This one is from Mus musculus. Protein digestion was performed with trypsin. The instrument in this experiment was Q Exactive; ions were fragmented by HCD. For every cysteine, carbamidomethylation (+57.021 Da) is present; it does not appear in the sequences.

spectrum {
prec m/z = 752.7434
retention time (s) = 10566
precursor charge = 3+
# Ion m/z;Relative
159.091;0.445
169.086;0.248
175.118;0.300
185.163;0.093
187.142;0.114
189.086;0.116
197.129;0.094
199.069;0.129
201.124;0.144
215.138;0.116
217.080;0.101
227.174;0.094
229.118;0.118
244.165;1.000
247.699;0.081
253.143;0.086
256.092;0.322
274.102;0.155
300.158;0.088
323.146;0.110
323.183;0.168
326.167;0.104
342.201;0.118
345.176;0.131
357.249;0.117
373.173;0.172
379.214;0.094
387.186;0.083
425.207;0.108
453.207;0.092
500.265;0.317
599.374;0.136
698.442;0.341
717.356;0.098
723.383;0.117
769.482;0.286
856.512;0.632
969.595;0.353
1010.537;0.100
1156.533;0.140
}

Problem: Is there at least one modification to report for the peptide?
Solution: No, there is none to report.

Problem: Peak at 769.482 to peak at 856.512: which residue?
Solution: The distance between the peaks is 87.030, which fits the residue mass of serine (S), 87.032.

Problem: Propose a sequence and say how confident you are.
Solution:
1. DTGVSNAWLETLLSAVELLPK (high)

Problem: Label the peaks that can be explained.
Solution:
- 159.091: W immonium
- 187.142: internal-TL-CO
- 189.086: a2
- 197.129: internal-TL-H2O
- 199.069: b2-H2O
- 201.124: internal-LS
- 215.138: internal-TL
- 217.080: b2
- 227.174: internal-LL
- 229.118: internal-VE
- 244.165: y2
- 256.092: b3-H2O
- 274.102: b3
- 342.201: internal-VEL
- 345.176: a4
- 357.249: y3
- 373.173: b4
- 387.186: internal-SAVE
- 599.374: y5
- 698.442: y6
- 769.482: y7
- 856.512: y8
- 969.595: y9
- 1156.533: b11-H2O

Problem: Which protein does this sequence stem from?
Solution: Serine/threonine-protein phosphatase 4 regulatory subunit 4 (Ppp4r4, Q8C0Y0), residues 148 to 168.